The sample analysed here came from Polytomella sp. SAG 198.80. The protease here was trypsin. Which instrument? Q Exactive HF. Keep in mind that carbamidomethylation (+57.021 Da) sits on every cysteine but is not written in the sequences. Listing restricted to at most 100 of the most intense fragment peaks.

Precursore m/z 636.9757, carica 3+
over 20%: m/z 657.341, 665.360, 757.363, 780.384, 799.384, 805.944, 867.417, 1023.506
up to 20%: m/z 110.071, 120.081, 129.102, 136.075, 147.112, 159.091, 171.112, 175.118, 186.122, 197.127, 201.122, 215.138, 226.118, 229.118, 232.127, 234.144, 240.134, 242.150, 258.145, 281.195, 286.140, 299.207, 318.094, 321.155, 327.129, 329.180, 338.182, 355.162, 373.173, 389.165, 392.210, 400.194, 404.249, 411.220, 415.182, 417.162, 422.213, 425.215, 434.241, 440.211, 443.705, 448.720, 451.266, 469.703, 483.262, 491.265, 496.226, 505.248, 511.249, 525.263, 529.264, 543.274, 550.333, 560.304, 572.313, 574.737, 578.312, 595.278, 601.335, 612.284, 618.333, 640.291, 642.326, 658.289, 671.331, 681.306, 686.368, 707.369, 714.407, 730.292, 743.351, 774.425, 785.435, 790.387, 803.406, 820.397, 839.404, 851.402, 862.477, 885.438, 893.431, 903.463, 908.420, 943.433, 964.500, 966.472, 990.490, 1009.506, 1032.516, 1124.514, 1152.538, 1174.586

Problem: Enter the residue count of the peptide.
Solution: Residue count: 17.

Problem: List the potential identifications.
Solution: DKEGLDVEGVSDDVIYR, firm

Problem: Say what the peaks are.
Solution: 136.075 is imm Y | 171.112 is internal GL | 175.118 is y1 | 201.122 is internal LD-CO | 226.118 is b2-H2O | 229.118 is internal LD | 240.134 is internal KE-H2O | 258.145 is internal KE | 286.140 is internal GLD | 318.094 is internal SDD | 321.155 is y2-NH3 | 338.182 is y2 | 355.162 is b3-H2O | 373.173 is b3 | 415.182 is internal EGLD | 417.162 is internal VSDD | 434.241 is y3-NH3 | 443.705 is b8^2+ | 451.266 is y3 | 525.263 is b5-H2O | 543.274 is b5 | 550.333 is y4 | 640.291 is b6-H2O | 665.360 is y5 | 757.363 is b7 | 780.384 is y6 | 867.417 is y7 | 943.433 is b9 | 1023.506 is y9 | 1152.538 is y10